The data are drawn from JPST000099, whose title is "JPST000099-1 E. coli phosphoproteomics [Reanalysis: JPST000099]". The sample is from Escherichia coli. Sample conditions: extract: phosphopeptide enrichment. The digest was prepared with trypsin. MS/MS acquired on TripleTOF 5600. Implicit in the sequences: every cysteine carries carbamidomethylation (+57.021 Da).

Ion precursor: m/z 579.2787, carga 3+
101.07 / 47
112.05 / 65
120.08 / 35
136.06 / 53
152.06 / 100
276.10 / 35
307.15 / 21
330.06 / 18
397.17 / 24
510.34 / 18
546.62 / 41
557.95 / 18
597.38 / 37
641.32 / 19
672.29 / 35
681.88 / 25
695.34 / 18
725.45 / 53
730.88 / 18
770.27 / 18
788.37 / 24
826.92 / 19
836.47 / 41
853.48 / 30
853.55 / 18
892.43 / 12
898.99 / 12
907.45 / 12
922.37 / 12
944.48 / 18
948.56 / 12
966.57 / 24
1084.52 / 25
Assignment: M(+15.99)QAAS(+79.97)GQLQQSHLLK
Estimated probability: 90%
Formula: C69H119N22O26PS | Mass error: +1.1 ppm | Matched intensity: 38% | Bond coverage: 6 of 14 | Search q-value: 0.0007 | Observed mass: 1734.814 Da | Order not shown by the fragments: M1-Q2, A4-Q7, H12-K15
Identified fragments: 101.07 = Q immonium; 276.10 = b2; 510.34 = y4; 546.62 = parent-H3PO4^3; 597.38 = y5; 672.29 = b7-H3PO4; 681.88 = y13-H3PO4^2; 695.34 = y12^2; 836.47 = y7-NH3; 853.48 = y7; 948.56 = y8-H2O; 966.57 = y8